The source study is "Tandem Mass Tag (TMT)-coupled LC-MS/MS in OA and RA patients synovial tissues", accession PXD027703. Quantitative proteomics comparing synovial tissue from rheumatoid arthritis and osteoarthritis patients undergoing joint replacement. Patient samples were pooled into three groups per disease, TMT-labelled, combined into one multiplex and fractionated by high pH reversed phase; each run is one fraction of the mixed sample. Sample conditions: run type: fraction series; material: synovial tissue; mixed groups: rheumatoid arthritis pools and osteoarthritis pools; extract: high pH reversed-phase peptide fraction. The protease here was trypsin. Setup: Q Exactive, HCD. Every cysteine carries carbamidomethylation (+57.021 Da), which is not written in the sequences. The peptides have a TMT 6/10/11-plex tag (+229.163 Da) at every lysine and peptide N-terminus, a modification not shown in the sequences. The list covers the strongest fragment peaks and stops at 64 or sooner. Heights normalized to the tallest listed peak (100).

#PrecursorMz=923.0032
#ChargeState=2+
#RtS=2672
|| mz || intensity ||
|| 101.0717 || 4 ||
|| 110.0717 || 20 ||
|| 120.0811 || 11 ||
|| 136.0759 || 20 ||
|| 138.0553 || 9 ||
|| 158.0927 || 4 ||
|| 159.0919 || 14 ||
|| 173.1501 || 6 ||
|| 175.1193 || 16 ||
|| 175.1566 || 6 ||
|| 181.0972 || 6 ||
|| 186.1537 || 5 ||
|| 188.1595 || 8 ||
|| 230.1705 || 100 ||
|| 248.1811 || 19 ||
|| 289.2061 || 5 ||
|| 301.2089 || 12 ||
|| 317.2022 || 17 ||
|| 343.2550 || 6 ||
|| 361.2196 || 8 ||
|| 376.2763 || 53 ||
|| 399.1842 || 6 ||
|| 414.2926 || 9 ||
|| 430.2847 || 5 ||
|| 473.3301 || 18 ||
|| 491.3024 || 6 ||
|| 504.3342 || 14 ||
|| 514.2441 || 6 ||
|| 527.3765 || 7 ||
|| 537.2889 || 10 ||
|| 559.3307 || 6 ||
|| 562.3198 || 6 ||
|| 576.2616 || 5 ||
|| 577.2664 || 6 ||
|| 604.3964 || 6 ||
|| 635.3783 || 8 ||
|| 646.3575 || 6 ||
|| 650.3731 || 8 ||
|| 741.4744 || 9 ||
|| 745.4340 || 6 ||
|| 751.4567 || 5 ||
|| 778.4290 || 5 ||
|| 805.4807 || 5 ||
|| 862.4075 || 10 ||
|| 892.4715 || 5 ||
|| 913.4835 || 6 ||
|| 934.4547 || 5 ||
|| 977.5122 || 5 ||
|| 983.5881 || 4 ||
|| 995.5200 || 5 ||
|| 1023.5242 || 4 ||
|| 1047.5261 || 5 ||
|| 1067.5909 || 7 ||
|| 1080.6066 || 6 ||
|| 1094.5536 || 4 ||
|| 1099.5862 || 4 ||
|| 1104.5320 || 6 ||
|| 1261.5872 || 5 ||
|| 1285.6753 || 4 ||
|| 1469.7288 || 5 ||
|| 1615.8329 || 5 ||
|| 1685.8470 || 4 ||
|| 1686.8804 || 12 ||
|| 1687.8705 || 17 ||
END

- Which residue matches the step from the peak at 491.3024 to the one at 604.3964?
  A difference of 113.0940 is observed; it matches leucine or isoleucine (L/I), residue mass 113.0841.

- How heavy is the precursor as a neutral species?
  1843.992 Da. Working: subtract the proton mass 1.00728 from the m/z, then multiply by 2.

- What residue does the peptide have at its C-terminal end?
  Lysine [K].

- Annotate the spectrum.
  101.0717 -> immonium Q, 120.0811 -> immonium F, 136.0759 -> immonium Y, 230.1705 -> cleaved tag, 289.2061 -> a1, 317.2022 -> b1, 376.2763 -> y1, 491.3024 -> y2, 537.2889 -> b3, 604.3964 -> y3, 646.3575 -> y10-NH3++, 650.3731 -> b4, 751.4567 -> y4, 778.4290 -> b5, 805.4807 -> y5-NH3, 892.4715 -> b7, 995.5200 -> a8, 1023.5242 -> b8, 1067.5909 -> y8, 1094.5536 -> b9, 1469.7288 -> b12

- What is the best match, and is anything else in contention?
  SYGLQGGMAFLDK [0.99]

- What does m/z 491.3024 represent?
  Identity of m/z 491.3024: y2 - the last 2 residues (DK), charge 1+.

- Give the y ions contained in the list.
  y1, y2, y3, y4 and y8.

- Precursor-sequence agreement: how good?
  Error +0.6 ppm vs. calculated m/z 923.0027.